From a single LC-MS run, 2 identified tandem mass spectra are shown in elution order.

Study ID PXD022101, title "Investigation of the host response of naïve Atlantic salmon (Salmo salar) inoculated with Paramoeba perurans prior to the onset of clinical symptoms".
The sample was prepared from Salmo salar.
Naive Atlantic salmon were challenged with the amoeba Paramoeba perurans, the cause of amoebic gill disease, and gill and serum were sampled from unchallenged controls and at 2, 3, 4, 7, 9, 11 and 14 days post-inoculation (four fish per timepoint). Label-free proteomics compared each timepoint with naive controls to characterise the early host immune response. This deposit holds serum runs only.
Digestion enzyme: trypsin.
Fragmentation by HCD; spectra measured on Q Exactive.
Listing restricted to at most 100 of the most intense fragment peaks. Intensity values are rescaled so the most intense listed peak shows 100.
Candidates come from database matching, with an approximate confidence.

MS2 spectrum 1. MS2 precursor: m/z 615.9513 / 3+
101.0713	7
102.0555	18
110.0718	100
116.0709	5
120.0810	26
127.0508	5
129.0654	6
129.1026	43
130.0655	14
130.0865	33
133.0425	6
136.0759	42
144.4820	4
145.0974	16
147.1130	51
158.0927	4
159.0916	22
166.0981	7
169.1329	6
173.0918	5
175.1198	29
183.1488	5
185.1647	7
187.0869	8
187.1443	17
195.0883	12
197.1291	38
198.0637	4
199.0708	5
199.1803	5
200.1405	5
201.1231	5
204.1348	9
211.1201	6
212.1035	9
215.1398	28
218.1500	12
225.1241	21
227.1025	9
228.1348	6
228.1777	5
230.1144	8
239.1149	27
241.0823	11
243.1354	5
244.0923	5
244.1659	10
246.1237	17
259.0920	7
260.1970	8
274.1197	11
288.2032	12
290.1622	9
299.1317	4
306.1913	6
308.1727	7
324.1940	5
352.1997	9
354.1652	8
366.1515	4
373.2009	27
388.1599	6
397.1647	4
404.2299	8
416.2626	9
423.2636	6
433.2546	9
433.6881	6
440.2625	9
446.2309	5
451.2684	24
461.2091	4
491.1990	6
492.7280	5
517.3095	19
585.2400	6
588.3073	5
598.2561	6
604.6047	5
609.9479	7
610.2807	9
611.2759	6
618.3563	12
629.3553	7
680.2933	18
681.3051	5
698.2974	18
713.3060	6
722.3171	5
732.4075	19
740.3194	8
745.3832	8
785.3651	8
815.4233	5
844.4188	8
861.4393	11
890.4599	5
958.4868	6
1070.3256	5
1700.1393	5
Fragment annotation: y1 147.1130 | y2 218.1500 | y3 404.2299 | y8²⁺ 433.6881 | y9²⁺ 491.1990 | y11²⁺ 585.2400 | y13²⁺ 698.2974 | b2 239.1149 | b3 352.1997 | b4 451.2684 | y1-H2O 129.1026 | y1-NH3 130.0865 | y2-H2O 200.1405 | y2-NH3 201.1231 | b4-H2O 433.2546 | b14-NH3²⁺ 713.3060 | a2 211.1201 | prec-H2O³⁺ 609.9479 | prec-NH3³⁺ 610.2807 | Imm-E 102.0555 | Imm-H 110.0718 | Imm-W 159.0916
ID: HTIVPESTDGNGPDWAK with a sodium ion in place of a proton (+21.982 Da); the site is not settled
Est. probability: 90%

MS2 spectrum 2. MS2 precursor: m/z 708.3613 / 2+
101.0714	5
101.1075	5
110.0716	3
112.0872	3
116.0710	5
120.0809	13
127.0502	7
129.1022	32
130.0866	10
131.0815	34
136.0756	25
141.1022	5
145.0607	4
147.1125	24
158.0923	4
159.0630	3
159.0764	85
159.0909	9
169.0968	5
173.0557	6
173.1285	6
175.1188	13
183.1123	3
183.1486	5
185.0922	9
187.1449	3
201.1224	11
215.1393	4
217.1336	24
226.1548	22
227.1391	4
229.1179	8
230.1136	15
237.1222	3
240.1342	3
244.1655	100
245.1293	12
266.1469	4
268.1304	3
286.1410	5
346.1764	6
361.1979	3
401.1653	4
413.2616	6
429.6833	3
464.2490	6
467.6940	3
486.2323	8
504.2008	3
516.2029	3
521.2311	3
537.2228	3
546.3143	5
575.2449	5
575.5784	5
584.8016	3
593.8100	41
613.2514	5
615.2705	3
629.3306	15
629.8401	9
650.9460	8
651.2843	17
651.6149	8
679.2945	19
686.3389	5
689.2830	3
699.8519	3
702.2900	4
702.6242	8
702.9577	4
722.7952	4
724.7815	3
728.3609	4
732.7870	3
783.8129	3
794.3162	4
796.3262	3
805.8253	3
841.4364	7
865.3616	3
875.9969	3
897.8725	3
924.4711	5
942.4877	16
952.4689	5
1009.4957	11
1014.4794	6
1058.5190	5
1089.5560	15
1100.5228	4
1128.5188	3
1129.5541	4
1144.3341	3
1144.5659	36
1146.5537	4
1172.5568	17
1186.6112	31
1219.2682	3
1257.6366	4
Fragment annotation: y1 147.1125 | y2 244.1655 | y4 464.2490 | y5 615.2705 | y6 728.3609 | y7 841.4364 | y8 942.4877 | y9 1089.5560 | y10 1186.6112 | y10²⁺ 593.8100 | y11 1257.6366 | y11²⁺ 629.3306 | b2 159.0764 | b3 230.1136 | b9 952.4689 | b10 1009.4957 | b11 1172.5568 | y1-H2O 129.1022 | y1-NH3 130.0866 | y2-H2O 226.1548 | y2-NH3 227.1391 | y8-H2O 924.4711 | y10-H2O²⁺ 584.8016 | a2 131.0815 | a11 1144.5659 | prec-NH3²⁺ 699.8519 | AP-CO internal 141.1022 | AP internal 169.0968 | TL-CO internal 187.1449 | TL internal 215.1393 | PF-CO internal 217.1336 | AAP internal 240.1342 | PF internal 245.1293 | PFT internal 346.1764 | Imm-K 101.1075 | Imm-F 120.0809 | Imm-Y 136.0756
ID: SAAPFTLIEGYPK, carrying a sodium ion in place of a proton (+21.982 Da) at an undetermined site
Est. probability: 90%